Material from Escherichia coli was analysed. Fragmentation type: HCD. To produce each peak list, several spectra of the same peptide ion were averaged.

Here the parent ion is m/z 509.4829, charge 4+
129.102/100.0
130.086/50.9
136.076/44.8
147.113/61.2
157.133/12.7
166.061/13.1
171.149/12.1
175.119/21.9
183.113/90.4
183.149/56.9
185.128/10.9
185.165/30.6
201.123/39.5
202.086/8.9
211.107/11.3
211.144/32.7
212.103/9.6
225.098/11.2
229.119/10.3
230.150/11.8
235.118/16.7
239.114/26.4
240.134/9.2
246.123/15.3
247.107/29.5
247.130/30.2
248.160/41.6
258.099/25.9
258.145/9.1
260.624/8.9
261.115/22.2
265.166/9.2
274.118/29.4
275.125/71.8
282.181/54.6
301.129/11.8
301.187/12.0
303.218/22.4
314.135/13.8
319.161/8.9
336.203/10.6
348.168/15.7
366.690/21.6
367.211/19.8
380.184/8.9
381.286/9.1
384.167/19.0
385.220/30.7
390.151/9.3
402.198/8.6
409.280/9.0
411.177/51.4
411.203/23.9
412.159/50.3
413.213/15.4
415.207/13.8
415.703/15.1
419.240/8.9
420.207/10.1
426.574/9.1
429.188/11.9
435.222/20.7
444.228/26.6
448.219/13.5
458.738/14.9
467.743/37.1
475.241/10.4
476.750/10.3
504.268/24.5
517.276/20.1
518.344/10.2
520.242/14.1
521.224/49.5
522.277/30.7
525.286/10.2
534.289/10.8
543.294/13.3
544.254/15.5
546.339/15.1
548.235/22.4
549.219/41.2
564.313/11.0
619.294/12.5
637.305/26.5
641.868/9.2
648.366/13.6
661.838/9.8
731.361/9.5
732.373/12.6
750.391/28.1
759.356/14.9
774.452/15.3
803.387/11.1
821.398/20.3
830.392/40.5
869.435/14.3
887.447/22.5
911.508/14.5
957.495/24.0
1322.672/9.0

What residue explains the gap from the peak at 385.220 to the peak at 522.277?
It works out to 137.057, which fits histidine (H) (residue mass 137.059).

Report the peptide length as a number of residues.
It has 15 residues.

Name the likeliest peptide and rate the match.
QYH(+79.97)H(+79.97)PLVIHLDHHTK
Confidence: 0.99

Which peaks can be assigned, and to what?
y1-H2O 129.102, y1-NH3 130.086, Imm-Y 136.076, y1 147.113, y2-H2O 230.150, y2 248.160, b2-H2O 274.118, y5++ 319.161, y6-H2O++ 366.690, y9+++ 367.211, y3 385.220, internal DHH 390.151, b9+++ 429.188, y7-H2O++ 435.222, y7++ 444.228, y4-H2O 504.268, y4 522.277, y5-H2O 619.294, y5 637.305, y6-H2O 732.373, y6 750.391, y7-H2O 869.435, y7 887.447

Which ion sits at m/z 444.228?
The peak at m/z 444.228 is the ion y7++, which here means the last 7 residues (HLDHHTK), charge 2+.

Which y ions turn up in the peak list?
y1, y2, y3, y4, y5, y6, y7 and y9.